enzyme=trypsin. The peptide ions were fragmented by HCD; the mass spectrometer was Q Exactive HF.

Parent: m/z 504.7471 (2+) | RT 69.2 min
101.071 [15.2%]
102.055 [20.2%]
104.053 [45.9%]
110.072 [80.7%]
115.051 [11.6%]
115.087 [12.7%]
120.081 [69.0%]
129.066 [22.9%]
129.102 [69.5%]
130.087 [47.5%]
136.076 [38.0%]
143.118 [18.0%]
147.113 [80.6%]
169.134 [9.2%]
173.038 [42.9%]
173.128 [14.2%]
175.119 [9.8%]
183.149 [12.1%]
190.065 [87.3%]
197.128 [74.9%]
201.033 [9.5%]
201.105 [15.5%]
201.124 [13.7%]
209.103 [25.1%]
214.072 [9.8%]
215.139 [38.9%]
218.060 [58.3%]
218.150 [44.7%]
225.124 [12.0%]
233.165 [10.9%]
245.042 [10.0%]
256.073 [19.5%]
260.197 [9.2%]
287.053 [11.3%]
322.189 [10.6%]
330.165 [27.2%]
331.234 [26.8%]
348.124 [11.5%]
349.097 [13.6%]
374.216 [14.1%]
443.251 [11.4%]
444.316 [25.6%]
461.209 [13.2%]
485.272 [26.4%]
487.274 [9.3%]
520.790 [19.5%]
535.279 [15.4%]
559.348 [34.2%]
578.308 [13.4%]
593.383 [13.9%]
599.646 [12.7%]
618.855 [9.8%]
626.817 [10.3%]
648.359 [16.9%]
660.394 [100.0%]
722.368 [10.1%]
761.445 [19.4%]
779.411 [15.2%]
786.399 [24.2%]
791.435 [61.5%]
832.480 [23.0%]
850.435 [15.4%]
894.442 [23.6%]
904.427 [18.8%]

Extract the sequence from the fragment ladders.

For precursor m/z 504.7471 and charge 2+: neutral mass 1007.480 Da.

y ladder, starting at 19.018 for water plus a proton, read from the C-terminus:
y1 147.113: +128.095 = K
y2 218.150: +71.037 = A
y3 331.234: +113.084 = L/I
y4 444.316: +113.082 = L/I
y5 559.348: +115.032 = D
y6 660.394: +101.046 = T
y7 791.435: +131.041 = M
y8 894.442: +103.007 = C
End of the y ladder to MH+: 114.04 = N

b-ion ladder, read starting at the N-terminus, from a single proton (1.007):
b2 218.060: +217.053 = a gap that could be C + N
b3 349.097: +131.037 = M

The peptide that matches is NCMTDLLAK, with a calculated mass of 1007.478 Da. Caveat: nothing in these steps tells L from I.

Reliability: 99%
Matched peaks: 104.053 (M immonium), 129.102 (y1-18), 130.087 (y1-17), 147.113 (y1), 190.065 (a2), 201.033 (b2-17), 201.124 (y2-17), 218.060 (b2), 218.150 (y2), 322.189 (y6-17(2+)), 330.165 (internal TDL), 331.234 (y3), 348.124 (internal MTD), 349.097 (b3), 443.251 (internal TDLL), 444.316 (y4), 461.209 (internal MTDL), 559.348 (y5), 660.394 (y6), 791.435 (y7), 894.442 (y8)